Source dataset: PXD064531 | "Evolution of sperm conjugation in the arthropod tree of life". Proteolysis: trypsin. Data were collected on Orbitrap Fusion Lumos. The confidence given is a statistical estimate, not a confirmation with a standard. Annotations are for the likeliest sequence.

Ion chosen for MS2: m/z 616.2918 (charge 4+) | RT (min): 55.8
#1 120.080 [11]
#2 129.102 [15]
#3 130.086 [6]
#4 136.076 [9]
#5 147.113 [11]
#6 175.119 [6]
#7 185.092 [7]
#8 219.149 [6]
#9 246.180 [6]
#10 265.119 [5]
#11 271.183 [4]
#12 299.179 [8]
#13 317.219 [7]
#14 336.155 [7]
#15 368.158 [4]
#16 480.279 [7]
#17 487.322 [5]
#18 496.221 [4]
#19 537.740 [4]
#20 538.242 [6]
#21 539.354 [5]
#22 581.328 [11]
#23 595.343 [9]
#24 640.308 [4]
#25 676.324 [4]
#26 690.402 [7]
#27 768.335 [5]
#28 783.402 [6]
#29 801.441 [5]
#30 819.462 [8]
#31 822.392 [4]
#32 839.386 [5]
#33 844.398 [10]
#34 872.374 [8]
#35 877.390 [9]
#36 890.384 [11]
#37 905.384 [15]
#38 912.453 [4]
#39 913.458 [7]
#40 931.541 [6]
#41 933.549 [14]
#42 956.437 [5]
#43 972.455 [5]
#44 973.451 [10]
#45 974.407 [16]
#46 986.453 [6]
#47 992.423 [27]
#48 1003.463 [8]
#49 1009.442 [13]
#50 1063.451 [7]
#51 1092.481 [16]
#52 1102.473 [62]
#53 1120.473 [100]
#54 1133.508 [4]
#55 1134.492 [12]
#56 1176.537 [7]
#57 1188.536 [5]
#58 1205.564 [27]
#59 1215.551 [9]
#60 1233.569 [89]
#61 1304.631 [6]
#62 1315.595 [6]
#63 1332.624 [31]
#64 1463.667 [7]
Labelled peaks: 147.113 = y1 +K, 246.180 = y2 +V, 317.219 = y3 +A, 480.279 = y4 +Y, 581.328 = y5 +T, 783.402 = y7 +AM, 912.453 = y8 +E, 768.335 = b6, 905.384 = b7 +H, 992.423 = b8 +S, 1120.473 = b9 +Q, 1233.569 = b10 +I, 1332.624 = b11 +V, 129.102 = y1-H2O, 130.086 = y1-NH3, 839.386 = y15-NH3^2, 974.407 = b8-H2O, 1102.473 = b9-H2O, 1215.551 = b10-H2O, 1315.595 = b11-NH3, 877.390 = a7, 1092.481 = a9, 1205.564 = a10, 1304.631 = a11, 265.119 = int TY, 336.155 = int TYA, 368.158 = int EHT, 136.076 = Imm-Y
Top candidate: [+57.0215]-TEHTQNHSQIVM[+15.9949]AEAMTYAVK [outside chance] / TEHTQNH[+57.0215]SQIVM[+15.9949]AEAMTYAVK [outside chance] / TEH[+57.0215]TQNHSQIVM[+15.9949]AEAMTYAVK [outside chance]